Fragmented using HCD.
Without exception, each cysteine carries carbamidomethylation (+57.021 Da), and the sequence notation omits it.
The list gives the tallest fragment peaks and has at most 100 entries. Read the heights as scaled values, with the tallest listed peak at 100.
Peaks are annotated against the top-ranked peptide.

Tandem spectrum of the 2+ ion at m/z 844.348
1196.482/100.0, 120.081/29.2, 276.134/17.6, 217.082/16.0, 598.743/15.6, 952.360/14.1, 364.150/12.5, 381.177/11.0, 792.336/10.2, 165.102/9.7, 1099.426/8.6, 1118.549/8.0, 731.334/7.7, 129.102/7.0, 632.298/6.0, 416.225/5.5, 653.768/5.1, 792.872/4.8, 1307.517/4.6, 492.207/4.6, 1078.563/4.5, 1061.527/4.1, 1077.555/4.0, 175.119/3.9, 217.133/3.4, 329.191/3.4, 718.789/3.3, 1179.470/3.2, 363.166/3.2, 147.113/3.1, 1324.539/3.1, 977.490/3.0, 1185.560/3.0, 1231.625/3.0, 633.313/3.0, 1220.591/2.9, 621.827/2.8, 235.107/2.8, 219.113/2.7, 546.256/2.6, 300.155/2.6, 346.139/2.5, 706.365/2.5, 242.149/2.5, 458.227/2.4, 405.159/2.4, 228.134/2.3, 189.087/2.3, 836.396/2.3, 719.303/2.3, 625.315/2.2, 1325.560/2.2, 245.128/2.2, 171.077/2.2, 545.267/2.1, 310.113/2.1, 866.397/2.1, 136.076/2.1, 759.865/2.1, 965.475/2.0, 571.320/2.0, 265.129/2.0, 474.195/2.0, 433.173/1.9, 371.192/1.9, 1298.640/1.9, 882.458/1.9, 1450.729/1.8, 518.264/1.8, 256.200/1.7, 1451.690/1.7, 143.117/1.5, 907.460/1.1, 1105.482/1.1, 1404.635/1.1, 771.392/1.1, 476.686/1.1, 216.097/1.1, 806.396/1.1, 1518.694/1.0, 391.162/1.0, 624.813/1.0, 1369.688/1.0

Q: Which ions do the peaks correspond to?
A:
1196.482,y(10)+
120.081,immonium F
276.134,int FQ
217.082,b(2)+
598.743,y(10)++
952.360,y(8)+
364.150,b(3)+
792.336,y(7)+
1099.426,y(9)+
632.298,y(6)+
416.225,y(4)+
653.768,y(11)-H2O++
1307.517,y(11)-NH3+
492.207,b(4)+
175.119,y(1)+
217.133,int PF-CO
329.191,y(3)+
1324.539,y(11)+
346.139,b(3)-H2O+
405.159,int PFC
189.087,a(2)+
719.303,b(6)-NH3+
245.128,int PF
545.267,y(5)+
474.195,b(4)-H2O+
476.686,y(8)++
391.162,int DFQ

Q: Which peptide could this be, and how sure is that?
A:
1) TDFQPFCCSESGPR (confident)

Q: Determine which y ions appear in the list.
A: y1, y3, y4, y5, y6, y7, y8, y9, y10 and y11.

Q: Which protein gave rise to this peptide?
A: Serine/threonine-protein phosphatase 6 regulatory subunit 2 (PPP6R2, O75170), residues 755 to 768.

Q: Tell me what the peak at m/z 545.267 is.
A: m/z 545.267 represents y(5)+, namely the last 5 residues (ESGPR), charge 1+.